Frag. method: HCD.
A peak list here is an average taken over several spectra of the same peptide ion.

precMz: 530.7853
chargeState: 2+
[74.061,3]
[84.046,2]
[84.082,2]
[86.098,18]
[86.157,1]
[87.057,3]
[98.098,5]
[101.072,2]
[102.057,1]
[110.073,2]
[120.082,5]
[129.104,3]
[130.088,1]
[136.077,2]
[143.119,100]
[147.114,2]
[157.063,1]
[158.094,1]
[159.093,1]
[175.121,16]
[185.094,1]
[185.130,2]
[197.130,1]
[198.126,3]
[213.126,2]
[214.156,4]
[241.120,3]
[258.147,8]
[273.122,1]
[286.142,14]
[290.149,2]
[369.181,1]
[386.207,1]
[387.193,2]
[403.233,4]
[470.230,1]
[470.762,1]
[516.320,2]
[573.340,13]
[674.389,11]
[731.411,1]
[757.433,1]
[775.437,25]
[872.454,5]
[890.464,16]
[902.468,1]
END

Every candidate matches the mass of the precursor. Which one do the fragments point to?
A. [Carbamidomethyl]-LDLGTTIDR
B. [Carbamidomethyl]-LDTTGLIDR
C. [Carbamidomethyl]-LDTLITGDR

The answer is B. The matched b and y ions number 6 for A, 10 for B and 7 for C.

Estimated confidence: 99%
Ion assignments:
175.121,y1 +R
290.149,y2 +D
403.233,y3 +I
516.320,y4 +L
573.340,y5 +G
674.389,y6 +T
775.437,y7 +T
890.464,y8 +D
286.142,b2 +[Carbamidomethyl]-LD
387.193,b3 +T
158.094,y1-NH3
273.122,y2-NH3
386.207,y3-NH3
757.433,y7-H2O
872.454,y8-H2O
369.181,b3-H2O
470.230,b4-H2O
143.119,a1
258.147,a2
74.061,imm. T
86.098,imm. L/I